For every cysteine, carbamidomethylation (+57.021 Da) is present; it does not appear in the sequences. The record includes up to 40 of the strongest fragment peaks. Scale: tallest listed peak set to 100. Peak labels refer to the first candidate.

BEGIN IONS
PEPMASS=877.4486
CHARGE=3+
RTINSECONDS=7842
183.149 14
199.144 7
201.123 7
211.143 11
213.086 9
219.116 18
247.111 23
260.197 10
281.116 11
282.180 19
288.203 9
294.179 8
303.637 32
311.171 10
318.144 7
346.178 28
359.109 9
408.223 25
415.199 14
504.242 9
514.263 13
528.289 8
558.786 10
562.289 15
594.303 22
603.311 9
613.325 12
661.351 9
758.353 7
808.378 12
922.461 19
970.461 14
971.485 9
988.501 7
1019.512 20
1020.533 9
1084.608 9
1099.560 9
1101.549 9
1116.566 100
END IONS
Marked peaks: 504.242 y4, 603.311 y5, 922.461 y8, 1019.512 y9, 1116.566 y10, 558.786 y10 2+, 1099.560 y19 2+, 247.111 b2, 346.178 b3, 808.378 b7, 1101.549 b10, 282.180 b3-CH4SO, 415.199 b4-H2O, 528.289 b5-H2O, 219.116 a2, 183.149 int(LP-CO), 199.144 int(VV), 201.123 int(SI), 211.143 int(LP), 213.086 int(DP), 294.179 int(PPV), 311.171 int(PVN), 318.144 int(PGY), 408.223 int(PPVN), 514.263 int(PPGYV), 594.303 int(PPVNW)
Assignment: M[+15.9949]VVSIFDPPVNWLPPGYVVNQDK
Probability: 90%
Modified residues: oxidation on M1; Formula: C123H184N28O34S; Calculated monoisotopic mass: 2629.3250 Da; Cleavages seen: 10 of 22; Source protein: Endoribonuclease Dicer (DICER1, Q9UPY3); Position in protein: 1369-1391; Species: Homo sapiens; Measured neutral mass: 2629.324 Da

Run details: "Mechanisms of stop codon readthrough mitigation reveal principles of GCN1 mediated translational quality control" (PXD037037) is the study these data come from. Organisms in this study: Caenorhabditis elegans and Homo sapiens. Protease for the digest: trypsin. Spectra from Q Exactive HF, fragmentation method HCD.